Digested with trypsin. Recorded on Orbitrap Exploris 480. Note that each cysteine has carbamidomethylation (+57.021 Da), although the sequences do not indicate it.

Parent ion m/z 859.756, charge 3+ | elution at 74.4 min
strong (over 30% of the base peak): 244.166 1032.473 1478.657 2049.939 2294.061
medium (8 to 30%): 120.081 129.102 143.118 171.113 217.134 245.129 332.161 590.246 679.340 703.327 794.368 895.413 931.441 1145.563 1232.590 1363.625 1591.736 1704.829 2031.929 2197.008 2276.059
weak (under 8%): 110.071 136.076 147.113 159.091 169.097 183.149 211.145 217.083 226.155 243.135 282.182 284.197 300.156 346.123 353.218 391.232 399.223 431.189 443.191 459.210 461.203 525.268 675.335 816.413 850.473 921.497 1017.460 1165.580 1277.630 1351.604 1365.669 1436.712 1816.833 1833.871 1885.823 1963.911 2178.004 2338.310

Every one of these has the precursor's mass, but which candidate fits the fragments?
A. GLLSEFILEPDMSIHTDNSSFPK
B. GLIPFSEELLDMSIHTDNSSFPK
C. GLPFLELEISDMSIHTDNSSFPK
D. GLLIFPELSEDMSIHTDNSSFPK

Choice B (GLIPFSEELLDMSIHTDNSSFPK).

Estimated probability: 0.99
What each peak is:
immonium H 110.071
immonium F 120.081
y1-H2O 129.102
a2 143.118
y1 147.113
b2 171.113
internal-IP-CO 183.149
internal-IP 211.145
internal-SE 217.083
internal-PF-CO 217.134
y2-H2O 226.155
internal-EL 243.135
y2 244.166
internal-PF 245.129
b3 284.197
internal-PFS 332.161
internal-SEE 346.123
y3 391.232
internal-SEEL 459.210
internal-PFSE 461.203
internal-PFSEE 590.246
y6 679.340
internal-PFSEEL 703.327
y7 794.368
y8 895.413
y9 1032.473
y10 1145.563
y11 1232.590
y12 1363.625
y13 1478.657
y14 1591.736
y15 1704.829
y16-NH3 1816.833
y16 1833.871
y18-H2O 2031.929
y18 2049.939
y19 2197.008
y20-H2O 2276.059
y20 2294.061